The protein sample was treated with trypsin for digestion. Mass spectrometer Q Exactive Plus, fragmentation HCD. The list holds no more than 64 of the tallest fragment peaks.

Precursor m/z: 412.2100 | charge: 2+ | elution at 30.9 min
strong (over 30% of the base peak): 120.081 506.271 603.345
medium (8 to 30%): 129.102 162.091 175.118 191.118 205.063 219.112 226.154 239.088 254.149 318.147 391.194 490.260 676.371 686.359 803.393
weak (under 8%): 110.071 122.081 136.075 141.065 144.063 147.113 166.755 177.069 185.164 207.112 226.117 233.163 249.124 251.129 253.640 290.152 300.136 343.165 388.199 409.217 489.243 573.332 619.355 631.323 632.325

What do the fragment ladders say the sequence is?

The 2+ precursor ion, m/z 412.2100, has neutral mass 822.405 Da.

From a start of water plus a proton (19.018), the y ions read from the C-terminal end:
y1 175.118: +156.100 = R
y3 409.217: +234.099 = a gap that could be A + Y, or F + S, or H + P
y4 506.271: +97.054 = P
y5 619.355: +113.084 = L/I
y6 676.371: +57.016 = G
Mass difference, last y ion to MH+: 147.04 = M(+15.99)

The b-ion series, read from the N-terminus, with a start of 1.007 (one proton):
b2 205.063: +204.056 = a gap that could be C + T, or G + M(+15.99)
b3 318.147: +113.084 = L/I

Partial sequence: M[Oxidation]GLP<234.099>R. Read L as L or I.

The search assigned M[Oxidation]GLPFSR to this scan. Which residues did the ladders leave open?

- FS: calculated 234.100, observed 234.099
The peptide's calculated mass is 822.406 Da.

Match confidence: 0.99
Peak assignments: 120.08 imm(F); 141.07 b2-CH4SO; 175.12 y1; 177.07 a2; 205.06 b2; 253.64 y4^2+; 254.15 b3-CH4SO; 290.15 a3; 300.14 b3-H2O; 318.15 b3; 409.22 y3; 489.24 y4-NH3; 506.27 y4; 619.36 y5; 676.37 y6